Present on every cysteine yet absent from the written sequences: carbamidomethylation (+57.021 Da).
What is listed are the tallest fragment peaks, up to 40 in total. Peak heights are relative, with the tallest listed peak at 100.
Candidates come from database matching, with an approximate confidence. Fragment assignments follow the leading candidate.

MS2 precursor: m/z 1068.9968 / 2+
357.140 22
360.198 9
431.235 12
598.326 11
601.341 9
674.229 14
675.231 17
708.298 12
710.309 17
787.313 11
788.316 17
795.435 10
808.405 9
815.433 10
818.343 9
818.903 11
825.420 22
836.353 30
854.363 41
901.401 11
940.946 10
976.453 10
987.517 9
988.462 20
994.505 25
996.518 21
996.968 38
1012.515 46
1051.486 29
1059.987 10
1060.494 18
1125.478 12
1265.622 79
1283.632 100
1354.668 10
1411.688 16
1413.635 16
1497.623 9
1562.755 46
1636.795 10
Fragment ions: 360.198 = y3 +GQR | 431.235 = y4 +A | 601.341 = y6 +GI | 1012.515 = y10 | 1283.632 = y13 +P[+15.9949]GT | 1354.668 = y14 +A | 1411.688 = y15 +G | 1636.795 = y18 +GPA | 818.903 = y18++ | 996.968 = y22++ | 854.363 = b11 | 1125.478 = b14 +P[+15.9949]GT | 825.420 = y8-NH3 | 1265.622 = y13-H2O | 1562.755 = y17-NH3 | 988.462 = y22-NH3++ | 708.298 = b9-H2O | 836.353 = b11-H2O | 1059.987 = parent-H2O++ | 357.140 = internal-P[+15.9949]GAD | 1060.494 = parent-H2O++ isotope
Proposed sequence: GSP[+15.9949]GADGPAGAP[+15.9949]GTP[+15.9949]GP[+15.9949]QGIAGQR 0.35; or other 0.65
Measured neutral mass: 2135.979 Da

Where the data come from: The origin of the sample is Homo sapiens. Protease used: trypsin. Mass spectrometer Orbitrap Fusion Lumos, fragmentation HCD.